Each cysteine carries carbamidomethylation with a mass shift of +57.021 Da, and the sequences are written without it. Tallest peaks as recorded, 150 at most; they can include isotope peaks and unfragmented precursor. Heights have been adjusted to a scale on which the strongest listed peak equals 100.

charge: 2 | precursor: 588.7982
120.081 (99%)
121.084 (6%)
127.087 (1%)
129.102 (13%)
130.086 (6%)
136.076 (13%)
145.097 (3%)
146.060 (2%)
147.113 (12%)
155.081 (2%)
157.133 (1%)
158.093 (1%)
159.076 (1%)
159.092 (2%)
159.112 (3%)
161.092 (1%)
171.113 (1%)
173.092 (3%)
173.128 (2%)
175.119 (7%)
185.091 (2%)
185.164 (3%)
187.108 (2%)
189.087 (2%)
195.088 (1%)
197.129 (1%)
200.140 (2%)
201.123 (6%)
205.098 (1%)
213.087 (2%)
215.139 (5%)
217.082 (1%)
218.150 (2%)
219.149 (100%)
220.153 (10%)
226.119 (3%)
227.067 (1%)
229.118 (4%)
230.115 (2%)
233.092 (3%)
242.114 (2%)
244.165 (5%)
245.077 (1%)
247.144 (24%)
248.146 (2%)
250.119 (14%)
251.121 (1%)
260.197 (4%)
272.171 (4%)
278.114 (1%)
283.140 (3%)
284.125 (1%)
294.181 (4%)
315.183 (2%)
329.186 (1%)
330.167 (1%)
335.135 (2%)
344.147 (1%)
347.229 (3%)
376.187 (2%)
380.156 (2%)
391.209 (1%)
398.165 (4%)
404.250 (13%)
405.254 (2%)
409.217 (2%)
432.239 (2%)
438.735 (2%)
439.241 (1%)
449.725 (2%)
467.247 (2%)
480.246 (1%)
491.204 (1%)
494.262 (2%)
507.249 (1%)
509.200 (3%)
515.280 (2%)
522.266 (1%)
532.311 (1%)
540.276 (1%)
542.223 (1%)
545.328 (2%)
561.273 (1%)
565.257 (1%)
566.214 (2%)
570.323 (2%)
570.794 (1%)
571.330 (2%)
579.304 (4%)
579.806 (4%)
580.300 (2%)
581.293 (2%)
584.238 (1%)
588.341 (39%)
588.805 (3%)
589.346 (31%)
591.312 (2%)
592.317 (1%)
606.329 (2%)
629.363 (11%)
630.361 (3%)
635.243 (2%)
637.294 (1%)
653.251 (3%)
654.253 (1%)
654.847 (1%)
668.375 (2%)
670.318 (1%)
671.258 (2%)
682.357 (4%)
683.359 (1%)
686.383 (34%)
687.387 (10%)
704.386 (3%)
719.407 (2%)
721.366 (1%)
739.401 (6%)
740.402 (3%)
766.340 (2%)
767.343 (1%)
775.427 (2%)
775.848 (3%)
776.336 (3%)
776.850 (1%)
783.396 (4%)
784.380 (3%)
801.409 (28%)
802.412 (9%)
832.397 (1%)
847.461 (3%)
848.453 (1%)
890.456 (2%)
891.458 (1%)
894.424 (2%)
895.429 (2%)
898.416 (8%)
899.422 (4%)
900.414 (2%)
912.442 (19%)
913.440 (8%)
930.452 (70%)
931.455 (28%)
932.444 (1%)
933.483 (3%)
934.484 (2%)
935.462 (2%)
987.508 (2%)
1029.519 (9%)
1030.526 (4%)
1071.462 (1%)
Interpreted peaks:
147.113,y1
260.197,y2
347.229,y3
404.250,y4
532.311,y5
629.363,y6
315.183,y6^2
686.383,y7
801.409,y8
930.452,y9
1029.519,y10
247.144,b2
376.187,b3
129.102,y1-H2O
130.086,y1-NH3
515.280,y5-NH3
668.375,y7-H2O
783.396,y8-H2O
784.380,y8-NH3
912.442,y9-H2O
219.149,a2
127.087,internal-GP-CO
155.081,internal-GP
173.128,internal-SI-CO
201.123,internal-SI
217.082,internal-ED-CO
226.119,internal-PQ
227.067,internal-ED-H2O
229.118,internal-VE
245.077,internal-ED
283.140,internal-GPQ
344.147,internal-VED
398.165,internal-DGPQ
120.081,Imm-F
121.084,Imm-F M+1
220.153,a2 M+1
248.146,b2 M+1
405.254,y4 M+1
630.361,y6 M+1
687.387,y7 M+1
802.412,y8 M+1
913.440,y9-H2O M+1
931.455,y9 M+1
1030.526,y10 M+1
Ranked matches:
- FVEDGPQGSIK | 99%
Formula: C52H81N13O18
Calculated monoisotopic mass: 1175.5823 Da
Mass error: -0.3 ppm
Intensity explained: 64%
Backbone bonds with an ion: 10 of 10
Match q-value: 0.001
Order not shown by the fragments: none

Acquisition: Enzyme: trypsin. Spectra from Q Exactive HF, fragmentation method HCD.